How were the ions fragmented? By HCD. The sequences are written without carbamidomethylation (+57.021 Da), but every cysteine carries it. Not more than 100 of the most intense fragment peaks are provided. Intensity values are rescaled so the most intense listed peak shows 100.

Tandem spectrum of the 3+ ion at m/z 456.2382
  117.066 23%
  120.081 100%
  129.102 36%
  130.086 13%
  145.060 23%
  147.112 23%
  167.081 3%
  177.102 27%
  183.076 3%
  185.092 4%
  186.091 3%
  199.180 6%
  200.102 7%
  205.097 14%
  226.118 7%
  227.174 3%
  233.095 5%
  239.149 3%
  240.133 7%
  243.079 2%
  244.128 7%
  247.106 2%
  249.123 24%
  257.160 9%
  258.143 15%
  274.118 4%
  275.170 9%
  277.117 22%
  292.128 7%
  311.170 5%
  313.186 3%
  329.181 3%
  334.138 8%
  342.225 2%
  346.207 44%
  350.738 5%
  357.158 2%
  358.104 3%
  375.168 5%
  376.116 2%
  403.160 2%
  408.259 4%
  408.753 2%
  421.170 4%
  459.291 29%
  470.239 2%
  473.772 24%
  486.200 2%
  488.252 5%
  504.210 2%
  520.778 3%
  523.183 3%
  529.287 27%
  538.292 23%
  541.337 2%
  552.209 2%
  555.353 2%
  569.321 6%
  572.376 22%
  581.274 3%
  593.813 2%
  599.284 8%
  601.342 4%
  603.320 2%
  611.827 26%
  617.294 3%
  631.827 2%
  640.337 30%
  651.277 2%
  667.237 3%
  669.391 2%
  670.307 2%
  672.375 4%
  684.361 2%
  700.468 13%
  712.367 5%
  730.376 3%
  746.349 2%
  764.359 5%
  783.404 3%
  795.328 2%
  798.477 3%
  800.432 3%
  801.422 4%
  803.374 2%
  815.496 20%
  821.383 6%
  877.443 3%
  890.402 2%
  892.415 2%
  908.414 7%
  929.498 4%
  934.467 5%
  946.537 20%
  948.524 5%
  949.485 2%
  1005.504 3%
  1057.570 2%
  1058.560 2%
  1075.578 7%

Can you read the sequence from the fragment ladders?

At charge 3+, a precursor m/z of 456.2382 gives a neutral mass of 1365.693 Da.

y series, C-terminal residue first, counted from water plus a proton (19.018):
y1 147.112: +128.094 = K
y2 275.170: +128.058 = Q
y3 346.207: +71.037 = A
y4 459.291: +113.084 = L/I
y5 572.376: +113.085 = L/I
y6 700.468: +128.092 = K
y7 815.496: +115.028 = D
y8 946.537: +131.041 = M
y9 1075.578: +129.041 = E
Delta (MH+ - last y): 291.12 = tentatively Q + Y, order unknown

b ions in order from the N-terminus, measured from a proton (1.007):
b2 145.060: +144.053 = tentatively G + S, order unknown
b3 292.128: +147.068 = F
b4 421.170: +129.042 = E
b5 552.209: +131.039 = M
b6 667.237: +115.028 = D
b7 795.328: +128.091 = K
b8 908.414: +113.086 = L/I

Sequence with mass gaps: <gap 144.053>FEMDKLLAQK. Any L could be I.

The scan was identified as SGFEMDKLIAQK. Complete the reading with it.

Gap 144.053 -> SG (144.053)
The whole peptide comes to 1365.696 Da, against 1365.693 measured.

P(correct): 99%
Assigned peaks: {"immonium F": 120.081, "y3": 346.207, "y1-H2O": 129.102, "y11^2": 640.337, "y4": 459.291, "int. GF-CO": 177.102, "y9-H2O^2": 529.287, "y10^2": 611.827, "int. FE-CO": 249.123, "y8^2": 473.772, "y9^2": 538.292, "b2": 145.060, "a2": 117.066, "y1": 147.112, "y5": 572.376, "int. FE": 277.117, "y8": 946.537, "y7": 815.496, "y2-NH3": 258.143, "int. GF": 205.097, "y6": 700.468, "y1-NH3": 130.086, "y2": 275.170, "y2-H2O": 257.160, "int. GFE": 334.138, "int. AQ": 200.102, "y9": 1075.578, "int. DK": 244.128, "b3": 292.128, "b8": 908.414, "int. LI-CO": 199.180, "y6^2": 350.738, "int. MDKL": 488.252, "int. MDK": 375.168, "b4": 421.170, "b3-H2O": 274.118, "int. EMD-H2O": 358.104, "int. FEMD": 523.183, "y3-NH3": 329.181, "y7-NH3": 798.477, "b6": 667.237, "int. IAQ": 313.186, "int. LI": 227.174, "b4-H2O": 403.160, "b7": 795.328, "y6-NH3^2": 342.225, "int. EMD": 376.116, "y5-NH3": 555.353, "y11-NH3^2": 631.827, "b8-H2O": 890.402, "y9-NH3": 1058.560, "y9-H2O": 1057.570, "int. EMDK": 504.210, "b5": 552.209}